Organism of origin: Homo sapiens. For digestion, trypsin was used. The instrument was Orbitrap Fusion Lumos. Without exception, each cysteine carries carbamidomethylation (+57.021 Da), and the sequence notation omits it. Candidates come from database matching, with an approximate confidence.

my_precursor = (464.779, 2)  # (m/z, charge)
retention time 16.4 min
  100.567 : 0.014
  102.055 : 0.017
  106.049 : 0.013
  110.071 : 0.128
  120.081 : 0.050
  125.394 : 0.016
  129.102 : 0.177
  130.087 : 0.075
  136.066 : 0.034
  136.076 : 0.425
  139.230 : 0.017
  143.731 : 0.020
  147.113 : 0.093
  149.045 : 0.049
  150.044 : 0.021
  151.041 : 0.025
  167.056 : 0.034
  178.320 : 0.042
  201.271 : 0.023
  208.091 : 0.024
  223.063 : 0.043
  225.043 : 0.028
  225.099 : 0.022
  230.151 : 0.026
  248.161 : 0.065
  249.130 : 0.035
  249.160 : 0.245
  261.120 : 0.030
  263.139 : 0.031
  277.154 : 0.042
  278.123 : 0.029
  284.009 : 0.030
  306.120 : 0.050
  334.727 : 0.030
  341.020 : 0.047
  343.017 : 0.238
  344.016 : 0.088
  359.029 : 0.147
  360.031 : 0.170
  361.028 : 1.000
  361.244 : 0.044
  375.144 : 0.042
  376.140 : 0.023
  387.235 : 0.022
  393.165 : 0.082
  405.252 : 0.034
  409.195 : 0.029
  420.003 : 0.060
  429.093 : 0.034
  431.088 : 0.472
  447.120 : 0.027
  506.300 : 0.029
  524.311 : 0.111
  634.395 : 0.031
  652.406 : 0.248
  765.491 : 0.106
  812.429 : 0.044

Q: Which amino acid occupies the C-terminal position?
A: The residue is lysine (K).

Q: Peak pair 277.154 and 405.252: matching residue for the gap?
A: A residue mass of 128.095, that of lysine (K), matches the observed gap of 128.098.

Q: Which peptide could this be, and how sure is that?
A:
1. YLKYLTK | 0.99

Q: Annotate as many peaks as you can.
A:
129.102 y1-H2O
130.087 y1-NH3
136.076 Y immonium
147.113 y1
230.151 y2-H2O
248.161 y2
249.160 a2
277.154 b2
361.244 y3
405.252 b3
506.300 y4-H2O
524.311 y4
634.395 y5-H2O
652.406 y5
765.491 y6